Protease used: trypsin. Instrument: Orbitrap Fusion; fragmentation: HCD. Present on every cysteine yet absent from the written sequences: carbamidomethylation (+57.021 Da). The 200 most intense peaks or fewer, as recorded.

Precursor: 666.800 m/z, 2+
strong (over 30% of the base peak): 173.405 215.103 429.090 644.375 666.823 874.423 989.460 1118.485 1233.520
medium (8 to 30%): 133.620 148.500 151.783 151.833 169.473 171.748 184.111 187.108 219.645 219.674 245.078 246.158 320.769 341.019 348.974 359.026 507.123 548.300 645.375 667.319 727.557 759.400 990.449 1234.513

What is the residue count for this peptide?
12 residues long.

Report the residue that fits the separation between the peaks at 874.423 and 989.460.
The gap is 115.037, which matches aspartate (D), residue mass 115.027.

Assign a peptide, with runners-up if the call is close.
VDEDDDPTSIAR (0.99)

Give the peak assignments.
187.108	a2
215.103	b2
245.078	internal-DE
246.158	y2
644.375	y6
645.375	y6+i
759.400	y7
874.423	y8
989.460	y9
1118.485	y10
1233.520	y11
1234.513	y11+i

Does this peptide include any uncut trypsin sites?
There are none.

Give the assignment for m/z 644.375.
m/z 644.375 represents y6, namely the last 6 residues (PTSIAR), charge 1+.